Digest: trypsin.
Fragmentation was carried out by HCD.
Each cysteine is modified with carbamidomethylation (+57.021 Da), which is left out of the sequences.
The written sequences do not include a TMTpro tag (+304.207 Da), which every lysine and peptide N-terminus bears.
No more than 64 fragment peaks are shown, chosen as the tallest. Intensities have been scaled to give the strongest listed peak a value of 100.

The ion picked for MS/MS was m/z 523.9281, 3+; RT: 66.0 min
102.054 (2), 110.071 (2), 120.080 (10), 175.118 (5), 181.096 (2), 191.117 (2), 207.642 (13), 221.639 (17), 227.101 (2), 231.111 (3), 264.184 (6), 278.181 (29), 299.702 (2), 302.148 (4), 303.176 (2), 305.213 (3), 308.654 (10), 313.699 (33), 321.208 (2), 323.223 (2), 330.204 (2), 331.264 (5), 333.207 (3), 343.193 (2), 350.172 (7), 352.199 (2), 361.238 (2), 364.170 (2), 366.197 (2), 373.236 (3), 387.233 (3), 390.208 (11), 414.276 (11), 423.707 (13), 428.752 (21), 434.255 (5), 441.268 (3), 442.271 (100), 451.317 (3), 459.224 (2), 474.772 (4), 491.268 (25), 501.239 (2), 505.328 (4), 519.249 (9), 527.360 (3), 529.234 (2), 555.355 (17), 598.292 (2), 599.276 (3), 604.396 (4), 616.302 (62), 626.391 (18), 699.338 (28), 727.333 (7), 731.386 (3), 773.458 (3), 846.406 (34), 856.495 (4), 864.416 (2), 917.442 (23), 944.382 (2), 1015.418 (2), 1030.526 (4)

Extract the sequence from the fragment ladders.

The precursor at m/z 523.9281 with charge 3+ has a neutral mass of 1568.762 Da.

Beginning at water plus a proton (19.018), read the y ions from the C-terminus:
y1 175.118: +156.100 = R
y2 303.176: +128.058 = Q
y3 390.208: +87.032 = S
y4 519.249: +129.041 = E
y5 616.302: +97.053 = P
y? 944.382: +328.080 = a stretch of undetermined residues
y? 1015.418: +71.036 = A
Gap from the last y ion to MH+: 554.35 = a gap that could be H + L/I, after taking off the terminal +304.21

Start at 1.007 (a proton) and follow the b series from the N-terminus:
b1 442.271: +441.264 = H with the terminal +304.21
b2 555.355: +113.084 = L/I
b3 626.391: +71.036 = A
b4 773.458: +147.067 = F

Given the precursor mass, the b ion at 773.458 and the y ion at 616.302 break bonds that are 181.02 apart: T(+79.97)

The matched sequence, HIAFT[+79.9663]PESQR, has a theoretical mass of 1568.767 Da. The masses do not tell L from I, so that choice is not read from the ladders.

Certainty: very high
Assignments: 102.054 -> immonium E | 110.071 -> immonium H | 120.080 -> immonium F | 175.118 -> y_1 | 221.639 -> b_1++ | 227.101 -> int. PE | 278.181 -> b_2++ | 303.176 -> y_2 | 305.213 -> whole tag | 308.654 -> y_5++ | 313.699 -> b_3++ | 350.172 -> y_6-H3PO4++ | 387.233 -> b_4++ | 390.208 -> y_3 | 414.276 -> a_1 | 423.707 -> y_7-H3PO4++ | 428.752 -> b_5-H3PO4++ | 442.271 -> b_1 | 459.224 -> y_8-H3PO4++ | 491.268 -> parent-H3PO4+++ | 501.239 -> y_4-H2O | 519.249 -> y_4 | 527.360 -> a_2 | 555.355 -> b_2 | 598.292 -> y_5-H2O | 599.276 -> y_5-NH3 | 616.302 -> y_5 | 626.391 -> b_3 | 699.338 -> y_6-H3PO4 | 773.458 -> b_4 | 846.406 -> y_7-H3PO4 | 856.495 -> b_5-H3PO4 | 917.442 -> y_8-H3PO4 | 944.382 -> y_7 | 1015.418 -> y_8 | 1030.526 -> y_9-H3PO4